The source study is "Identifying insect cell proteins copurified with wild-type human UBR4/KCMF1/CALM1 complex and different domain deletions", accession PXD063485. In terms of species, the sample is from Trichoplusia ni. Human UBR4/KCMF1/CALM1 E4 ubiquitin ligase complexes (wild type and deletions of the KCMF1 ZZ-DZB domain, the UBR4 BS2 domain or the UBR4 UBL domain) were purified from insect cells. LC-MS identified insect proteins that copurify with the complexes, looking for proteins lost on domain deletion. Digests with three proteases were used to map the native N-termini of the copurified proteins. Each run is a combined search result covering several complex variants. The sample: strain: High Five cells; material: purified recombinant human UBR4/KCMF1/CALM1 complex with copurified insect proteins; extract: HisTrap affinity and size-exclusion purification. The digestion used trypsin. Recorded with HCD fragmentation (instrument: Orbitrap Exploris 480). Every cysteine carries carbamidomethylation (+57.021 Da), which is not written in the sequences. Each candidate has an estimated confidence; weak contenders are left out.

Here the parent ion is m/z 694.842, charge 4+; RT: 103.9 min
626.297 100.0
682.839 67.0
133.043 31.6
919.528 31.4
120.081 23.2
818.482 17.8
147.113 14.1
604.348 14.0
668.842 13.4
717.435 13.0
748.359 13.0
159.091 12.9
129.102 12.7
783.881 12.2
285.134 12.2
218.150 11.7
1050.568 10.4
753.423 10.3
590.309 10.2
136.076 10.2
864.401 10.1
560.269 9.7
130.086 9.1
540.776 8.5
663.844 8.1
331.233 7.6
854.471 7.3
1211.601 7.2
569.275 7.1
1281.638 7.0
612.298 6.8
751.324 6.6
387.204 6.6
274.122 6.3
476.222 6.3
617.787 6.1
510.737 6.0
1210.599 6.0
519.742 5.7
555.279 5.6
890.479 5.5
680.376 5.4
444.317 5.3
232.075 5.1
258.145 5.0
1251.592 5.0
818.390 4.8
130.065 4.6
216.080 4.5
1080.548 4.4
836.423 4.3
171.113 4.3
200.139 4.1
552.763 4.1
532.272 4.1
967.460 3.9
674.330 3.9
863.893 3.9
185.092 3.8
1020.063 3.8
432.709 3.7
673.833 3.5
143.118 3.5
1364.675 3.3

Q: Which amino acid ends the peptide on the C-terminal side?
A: That is lysine (K).

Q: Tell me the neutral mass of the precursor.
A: The neutral mass is 2775.339 Da, from (m/z − 1.00728) × 4.

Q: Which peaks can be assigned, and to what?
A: 147.113 (y1 +K) | 218.150 (y2 +A) | 331.233 (y3 +L) | 444.317 (y4 +L) | 604.348 (y5 +C) | 717.435 (y6 +L) | 818.482 (y7 +T) | 919.528 (y8 +T) | 1050.568 (y9 +M) | 1210.599 (y10 +C) | 1281.638 (y11 +A) | 285.134 (b2 +FH) | 751.324 (b6) | 432.709 (b7++ +I) | 476.222 (b8++ +S) | 519.742 (b9++ +S) | 569.275 (b10++ +V) | 1251.592 (b11 +N) | 626.297 (b11++) | 1364.675 (b12 +L) | 682.839 (b12++) | 748.359 (b13++ +M) | 783.881 (b14++ +A) | 863.893 (b15++ +C) | 129.102 (y1-H2O) | 130.086 (y1-NH3) | 200.139 (y2-H2O) | 510.737 (b9-H2O++) | 560.269 (b10-H2O++) | 617.787 (b11-NH3++) | 673.833 (b12-H2O++) | 674.330 (b12-NH3++) | 232.075 (internal-AC) | 274.122 (internal-LC) | 387.204 (internal-LCL) | 120.081 (imm F) | 133.043 (imm C(cam)) | 1211.601 (y10 13C)

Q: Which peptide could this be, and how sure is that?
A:
1. FHNSQHISSVNLMACMTTLCLLAK, probability 99%